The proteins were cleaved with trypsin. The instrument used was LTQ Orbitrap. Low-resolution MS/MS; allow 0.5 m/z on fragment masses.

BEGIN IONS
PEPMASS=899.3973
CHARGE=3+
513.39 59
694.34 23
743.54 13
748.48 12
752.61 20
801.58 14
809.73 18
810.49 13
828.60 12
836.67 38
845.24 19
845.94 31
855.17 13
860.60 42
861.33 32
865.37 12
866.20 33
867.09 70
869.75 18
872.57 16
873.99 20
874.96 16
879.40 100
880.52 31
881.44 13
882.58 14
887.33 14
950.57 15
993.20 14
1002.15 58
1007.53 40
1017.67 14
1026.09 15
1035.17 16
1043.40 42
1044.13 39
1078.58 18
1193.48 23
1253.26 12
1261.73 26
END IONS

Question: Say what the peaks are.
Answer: 513.39 y4, 694.34 y5, 879.40 y7, 950.57 y8, 1007.53 y9, 1078.58 y10, 1193.48 y11, 748.48 y14^2+, 1026.09 y19^2+, 872.57 b8, 752.61 b14^2+, 873.99 b17^2+, 1002.15 b20^2+, 1261.73 b24^2+, 993.20 b20-H2O^2+, 1043.40 b21-H3PO4^2+, 743.54 b14-H2O^2+ or b7, 867.09 prec-H3PO4^3+, 880.52 y7 isotope

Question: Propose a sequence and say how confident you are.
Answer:
* NAHPPEPETLDGNMDAGAGQT(ph)PQLR - firm

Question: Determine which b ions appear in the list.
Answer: b8, b14, b17, b20 and b24.

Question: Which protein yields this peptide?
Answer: Probable protein S-acyltransferase 7 (PAT07, Q0WQK2), residues 108 to 132 (shared; other genes: 1).

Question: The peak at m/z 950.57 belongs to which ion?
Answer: The signal at m/z 950.57 is annotated y8: the last 8 residues (AGQTPQLR), charge 1+.